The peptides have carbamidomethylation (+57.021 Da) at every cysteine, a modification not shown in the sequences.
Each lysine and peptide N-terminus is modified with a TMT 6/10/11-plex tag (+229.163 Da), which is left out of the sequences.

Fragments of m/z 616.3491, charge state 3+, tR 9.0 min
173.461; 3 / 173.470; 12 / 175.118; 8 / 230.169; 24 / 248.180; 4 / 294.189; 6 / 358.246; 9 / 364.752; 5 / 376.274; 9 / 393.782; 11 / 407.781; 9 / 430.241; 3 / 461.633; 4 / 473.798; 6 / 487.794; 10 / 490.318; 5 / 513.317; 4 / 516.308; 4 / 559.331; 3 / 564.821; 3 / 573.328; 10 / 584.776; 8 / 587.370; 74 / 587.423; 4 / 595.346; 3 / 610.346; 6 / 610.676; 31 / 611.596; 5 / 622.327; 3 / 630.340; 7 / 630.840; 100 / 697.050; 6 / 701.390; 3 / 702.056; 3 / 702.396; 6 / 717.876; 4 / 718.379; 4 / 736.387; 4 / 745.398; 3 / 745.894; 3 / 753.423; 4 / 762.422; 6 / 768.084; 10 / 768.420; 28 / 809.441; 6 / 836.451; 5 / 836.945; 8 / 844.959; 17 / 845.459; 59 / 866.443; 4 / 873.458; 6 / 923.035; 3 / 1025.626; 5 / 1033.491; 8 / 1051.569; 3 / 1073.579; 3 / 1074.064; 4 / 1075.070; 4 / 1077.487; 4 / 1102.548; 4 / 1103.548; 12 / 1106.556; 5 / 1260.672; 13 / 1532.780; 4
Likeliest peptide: KQVCGNDPNK [high]
PTMs: only the fixed ones; Formula: C70[13C]12H138N19[15N]3O23S; Precursor mass error: -4.6 ppm; Share of listed intensity explained: 52%; Bonds covered: 9 of 9; Protein's organism: Chaetomium thermophilum; Order not shown by the fragments: none
Assigned peaks:
376.274: y1
490.318: y2
587.370: y3
294.189: y3^2+
702.396: y4
873.458: y6
1033.491: y7
587.423: b1
358.246: b2^2+
407.781: b3^2+
487.794: b4^2+
516.308: b5^2+
573.328: b6^2+
1260.672: b7
630.840: b7^2+
736.387: b9^2+
622.327: b7-NH3^2+
610.346: precursor-H2O^3+
610.676: precursor-NH3^3+
230.169: intact tag

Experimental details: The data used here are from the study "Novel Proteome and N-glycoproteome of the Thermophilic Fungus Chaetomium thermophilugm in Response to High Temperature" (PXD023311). Source species: Thermochaetoides thermophila. Sample conditions: strain: CGMCC 3.17990; material: mycelium; medium: CCM medium; time: 3 days growth; temperature: 30, 50 and 55 °C mixed in one TMT set; fraction: 9. Proteins were cut into peptides with trypsin. MS/MS on Q Exactive Plus, fragmentation by HCD.